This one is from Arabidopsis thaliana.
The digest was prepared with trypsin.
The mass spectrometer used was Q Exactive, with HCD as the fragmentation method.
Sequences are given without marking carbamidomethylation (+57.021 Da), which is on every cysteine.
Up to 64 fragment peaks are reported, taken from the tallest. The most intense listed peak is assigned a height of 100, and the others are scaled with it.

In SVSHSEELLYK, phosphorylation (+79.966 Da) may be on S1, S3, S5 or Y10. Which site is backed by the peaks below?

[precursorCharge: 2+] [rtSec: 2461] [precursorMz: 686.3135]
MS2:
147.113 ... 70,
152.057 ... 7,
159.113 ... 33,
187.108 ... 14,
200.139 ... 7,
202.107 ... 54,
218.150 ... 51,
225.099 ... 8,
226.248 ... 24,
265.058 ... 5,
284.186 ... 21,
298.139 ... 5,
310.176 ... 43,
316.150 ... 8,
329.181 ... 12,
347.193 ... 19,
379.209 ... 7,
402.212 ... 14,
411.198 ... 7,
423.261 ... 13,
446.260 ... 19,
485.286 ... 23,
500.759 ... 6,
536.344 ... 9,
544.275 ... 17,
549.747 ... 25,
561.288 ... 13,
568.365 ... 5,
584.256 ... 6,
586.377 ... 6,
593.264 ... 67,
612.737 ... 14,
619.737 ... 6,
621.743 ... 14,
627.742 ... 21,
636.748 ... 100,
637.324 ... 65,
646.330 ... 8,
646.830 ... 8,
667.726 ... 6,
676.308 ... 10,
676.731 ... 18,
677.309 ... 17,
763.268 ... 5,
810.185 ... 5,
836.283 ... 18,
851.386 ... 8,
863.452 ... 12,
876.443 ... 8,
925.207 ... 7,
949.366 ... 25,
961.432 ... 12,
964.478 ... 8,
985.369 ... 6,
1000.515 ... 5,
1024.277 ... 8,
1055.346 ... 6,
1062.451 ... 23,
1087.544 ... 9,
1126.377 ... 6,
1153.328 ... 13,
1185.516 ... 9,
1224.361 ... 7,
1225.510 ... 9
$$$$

The observation of b4 at 411.198, y8^2 at 549.747 and y7 at 961.432 is consistent with S5 and inconsistent with S3. S5 fits b2 at 187.108, y8^2 at 549.747 and y9^2 at 593.264; the alternative, S1, fails to. For y2 at 310.176, b8 at 949.366 and b9 at 1062.451, S5 gives a match and placement on Y10 gives none. Site assignment: S5 (SVSHS[Phospho]EELLYK).

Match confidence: 99%
Fragment matches:
147.113	y1
310.176	y2
423.261	y3
536.344	y4
961.432	y7
549.747	y8^2
1185.516	y9
593.264	y9^2
187.108	b2
411.198	b4
836.283	b7
949.366	b8
1062.451	b9
1225.510	b10
863.452	y7-98
1000.515	y8-98
500.759	y8-98^2
1087.544	y9-98
544.275	y9-98^2
584.256	y9-18^2
851.386	b8-98
964.478	b9-98
159.113	a2
637.324	precursor-98^2
677.309	precursor-18^2
225.099	int(SH)